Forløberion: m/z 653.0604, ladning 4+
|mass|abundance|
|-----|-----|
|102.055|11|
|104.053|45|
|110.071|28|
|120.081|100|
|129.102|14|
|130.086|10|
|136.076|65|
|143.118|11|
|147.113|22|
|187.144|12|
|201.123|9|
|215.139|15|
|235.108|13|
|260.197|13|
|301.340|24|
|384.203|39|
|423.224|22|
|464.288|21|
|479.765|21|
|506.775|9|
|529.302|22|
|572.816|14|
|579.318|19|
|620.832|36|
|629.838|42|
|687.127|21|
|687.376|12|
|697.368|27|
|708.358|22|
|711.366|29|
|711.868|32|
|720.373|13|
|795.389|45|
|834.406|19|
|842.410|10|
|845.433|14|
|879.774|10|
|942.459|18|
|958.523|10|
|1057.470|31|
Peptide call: VFHPNIHIVSNYMDFSEDGFLK
Posterior probability: 0.90
Calculated mass: 2608.2420 Da | Intensity explained: 82% | Bond coverage: 15 of 21 | Source protein: 7-methylguanosine phosphate-specific 5'-nucleotidase (Nt5c3b, Q3UFY7) | Residues whose order the peaks leave open: V1-H3, P4-H7, G19-F20
What each peak is: y1 at 147.113 | y2 at 260.197 | y4 at 464.288 | y5 at 579.318 | y6 at 708.358 | y7 at 795.389 | y8 at 942.459 | y9 at 1057.470 | b3 at 384.203 | b7 at 845.433 | b7++ at 423.224 | b8 at 958.523 | b8++ at 479.765 | b9++ at 529.302 | b10++ at 572.816 | b11++ at 629.838 | b12++ at 711.366 | b14++ at 834.406 | y1-H2O at 129.102 | y1-NH3 at 130.086 | b11-H2O++ at 620.832 | int FS at 235.108 | immonium E at 102.055 | immonium M at 104.053 | immonium H at 110.071 | immonium F at 120.081 | immonium Y at 136.076 | b12++ isotope at 711.868

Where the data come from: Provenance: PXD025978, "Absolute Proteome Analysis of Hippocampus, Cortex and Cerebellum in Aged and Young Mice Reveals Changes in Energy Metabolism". The sample was prepared from Mus musculus. Experimental condition: strain: C57BL/10J; extract: SDS lysate, MED FASP LysC and trypsin digest. Proteolysis was carried out with trypsin. Fragmentation by HCD; spectra measured on Q Exactive HF.